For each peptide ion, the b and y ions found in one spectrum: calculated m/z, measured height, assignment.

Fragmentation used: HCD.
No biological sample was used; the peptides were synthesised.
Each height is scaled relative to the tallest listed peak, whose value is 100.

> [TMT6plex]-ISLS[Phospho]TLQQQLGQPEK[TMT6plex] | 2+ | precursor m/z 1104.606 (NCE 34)
343.254;27.0 b1 / 376.276;38.0 y1 / 430.286;18.0 b2 / 505.318;3.0 y2 / 543.370;11.0 b3 / 602.371;100.0 y3
730.430;7.0 y4 / 787.451;29.0 y5 / 900.535;14.0 y6 / 924.500;1.0 b6 / 1028.594;7.0 y7 / 1052.559;4.0 b7
1156.652;6.0 y8 / 1180.618;1.0 b8 / 1284.711;5.0 y9 / 1308.676;2.0 b9 / 1397.795;4.0 y10 / 1421.760;1.0 b10
1498.843;3.0 y11 / 1606.840;2.0 b12

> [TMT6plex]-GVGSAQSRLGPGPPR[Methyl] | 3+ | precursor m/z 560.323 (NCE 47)
189.135;100.0 y1 / 192.124;3.0 y3++ / 220.634;2.0 y4++ / 269.161;31.0 y5++ / 286.187;74.0 y2 / 287.192;60.0 b1
383.240;26.0 y3 / 386.260;32.0 b2 / 432.264;2.0 y8++ / 440.262;42.0 y4 / 443.282;45.0 b3 / 475.780;4.0 y9++
486.775;28.0 b8++ / 530.314;93.0 b4 / 537.314;42.0 y5 / 543.317;8.0 b9++ / 571.828;36.0 b10++ / 594.336;66.0 y6
601.351;58.0 b5 / 618.844;3.0 y12++ / 620.354;9.0 b11++ / 647.355;6.0 y13++ / 648.865;54.0 b12++ / 696.889;2.0 y14++
697.391;8.0 b13++ / 707.420;27.0 y7 / 729.409;29.0 b6 / 816.441;13.0 b7

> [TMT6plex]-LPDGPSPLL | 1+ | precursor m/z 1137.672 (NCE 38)
245.186;5.0 y2 / 342.239;35.0 y3 / 343.254;100.0 b1 / 429.271;3.0 y4 / 440.307;5.0 b2 / 526.324;3.0 y5
555.334;72.0 b3 / 583.345;3.0 y6 / 612.355;14.0 b4 / 709.408;3.0 b5 / 795.425;14.0 y8 / 796.440;8.0 b6
1006.577;2.0 b8

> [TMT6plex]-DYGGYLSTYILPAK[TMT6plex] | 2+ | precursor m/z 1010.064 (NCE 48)
345.197;100.0 b1 / 376.276;55.0 y1 / 508.260;25.0 b2 / 544.366;36.0 y3 / 565.282;24.0 b3 / 622.303;63.0 b4
657.450;9.0 y4 / 785.367;63.0 b5 / 898.451;18.0 b6 / 985.483;14.0 b7 / 1086.531;9.0 b8